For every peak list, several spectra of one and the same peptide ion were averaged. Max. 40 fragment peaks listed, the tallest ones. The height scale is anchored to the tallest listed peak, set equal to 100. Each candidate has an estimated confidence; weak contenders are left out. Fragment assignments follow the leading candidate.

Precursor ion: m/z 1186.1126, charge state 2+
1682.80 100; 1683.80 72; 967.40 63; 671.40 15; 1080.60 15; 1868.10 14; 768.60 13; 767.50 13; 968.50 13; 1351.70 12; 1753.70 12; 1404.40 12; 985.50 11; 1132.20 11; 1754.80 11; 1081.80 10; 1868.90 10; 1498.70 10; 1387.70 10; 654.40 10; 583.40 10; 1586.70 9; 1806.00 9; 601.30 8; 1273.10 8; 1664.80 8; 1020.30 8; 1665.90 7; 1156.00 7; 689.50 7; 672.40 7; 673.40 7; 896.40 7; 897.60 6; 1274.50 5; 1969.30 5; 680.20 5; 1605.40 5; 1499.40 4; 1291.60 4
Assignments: 680.20 y5 | 767.50 y6 +S | 896.40 y7 +E | 967.40 y8 +A | 1080.60 y9 +I | 1351.70 y12 +SAL | 1498.70 y13 +F | 1682.80 y15 +PS | 1753.70 y16 +A | 1868.10 y17 +N | 689.50 b7 | 1020.30 b10 +PSF | 1291.60 b13 +SAL | 1404.40 b14 +I | 1664.80 y15-H2O | 601.30 b6-NH3 | 671.40 b7-H2O | 1274.50 b13-NH3 | 1387.70 b14-NH3 | 1586.70 b16-H2O | 968.50 y8 iso1 | 1683.80 y15 iso1 | 1754.80 y16 iso1 | 1868.90 y17 iso1
Rank 1: IAATFNAPSFSALIAESLYQEK
Est. probability: 90%
PTMs: none | Chemical formula: C109H167N25O34 | Explained intensity: 77% | Bond coverage: 10 of 21 | Taxon: Schizosaccharomyces pombe | Order not shown by the fragments: I1-F5, P8-S9, S11-L13, L18-K22

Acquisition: Sample species: Schizosaccharomyces pombe. MS/MS fragmentation: CID. Fragment masses are of low resolution, good to about 0.5 m/z.